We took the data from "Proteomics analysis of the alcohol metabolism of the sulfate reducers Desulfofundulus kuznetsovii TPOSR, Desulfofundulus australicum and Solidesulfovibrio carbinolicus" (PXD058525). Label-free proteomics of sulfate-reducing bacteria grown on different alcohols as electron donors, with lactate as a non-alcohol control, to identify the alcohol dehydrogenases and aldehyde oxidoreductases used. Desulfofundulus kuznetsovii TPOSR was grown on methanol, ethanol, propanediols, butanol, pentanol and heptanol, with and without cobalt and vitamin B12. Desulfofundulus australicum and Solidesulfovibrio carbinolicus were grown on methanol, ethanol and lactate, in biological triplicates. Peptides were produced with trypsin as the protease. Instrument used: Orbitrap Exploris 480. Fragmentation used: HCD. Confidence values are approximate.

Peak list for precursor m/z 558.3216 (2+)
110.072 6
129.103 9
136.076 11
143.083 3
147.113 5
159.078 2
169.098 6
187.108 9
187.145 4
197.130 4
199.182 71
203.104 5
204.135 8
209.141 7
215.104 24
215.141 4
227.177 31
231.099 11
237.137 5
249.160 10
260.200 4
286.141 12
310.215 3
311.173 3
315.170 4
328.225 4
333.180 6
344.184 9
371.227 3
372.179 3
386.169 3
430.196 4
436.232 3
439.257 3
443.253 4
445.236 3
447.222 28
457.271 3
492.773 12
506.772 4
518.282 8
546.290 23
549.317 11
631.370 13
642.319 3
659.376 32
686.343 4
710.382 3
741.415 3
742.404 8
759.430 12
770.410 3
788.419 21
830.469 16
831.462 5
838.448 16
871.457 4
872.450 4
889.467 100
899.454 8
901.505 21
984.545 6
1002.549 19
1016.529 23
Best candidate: ILTELVNEGK
Chance of being right: 0.99
Close rivals: none close
Chemical formula: C49H86N12O17
Monoisotopic mass: 1114.6234 Da
Explained intensity: 65%
Backbone bonds with an ion: 9 of 9
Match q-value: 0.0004
Peak identities:
110.072 6 unassigned
129.103 9 y(1)-H2O
136.076 11 unassigned
143.083 3 unassigned
147.113 5 y(1)
159.078 2 unassigned
169.098 6 unassigned
187.108 9 y(2)-NH3
187.145 4 LT-CO internal
197.130 4 LT-H2O internal
199.182 71 a(2)
203.104 5 TE-CO internal
204.135 8 y(2)
209.141 7 unassigned
215.104 24 unassigned
215.141 4 LT internal
227.177 31 b(2)
231.099 11 TE internal
237.137 5 unassigned
249.160 10 unassigned
260.200 4 unassigned
286.141 12 unassigned
310.215 3 b(3)-H2O
311.173 3 unassigned
315.170 4 y(3)-H2O
328.225 4 b(3)
333.180 6 y(3)
344.184 9 LTE internal
371.227 3 unassigned
372.179 3 unassigned
386.169 3 unassigned
430.196 4 y(4)-NH3
436.232 3 y(8)-H2O^2+
439.257 3 b(4)-H2O
443.253 4 TELV internal
445.236 3 y(8)^2+
447.222 28 y(4)
457.271 3 b(4)
492.773 12 y(9)-H2O^2+
506.772 4 unassigned
518.282 8 unassigned
546.290 23 y(5)
549.317 11 p-H2O^2+
631.370 13 unassigned
642.319 3 unassigned
659.376 32 y(6)
686.343 4 unassigned
710.382 3 unassigned
741.415 3 unassigned
742.404 8 unassigned
759.430 12 unassigned
770.410 3 y(7)-H2O
788.419 21 y(7)
830.469 16 unassigned
831.462 5 unassigned
838.448 16 unassigned
871.457 4 y(8)-H2O
872.450 4 unassigned
889.467 100 y(8)
899.454 8 unassigned
901.505 21 unassigned
984.545 6 y(9)-H2O
1002.549 19 y(9)
1016.529 23 unassigned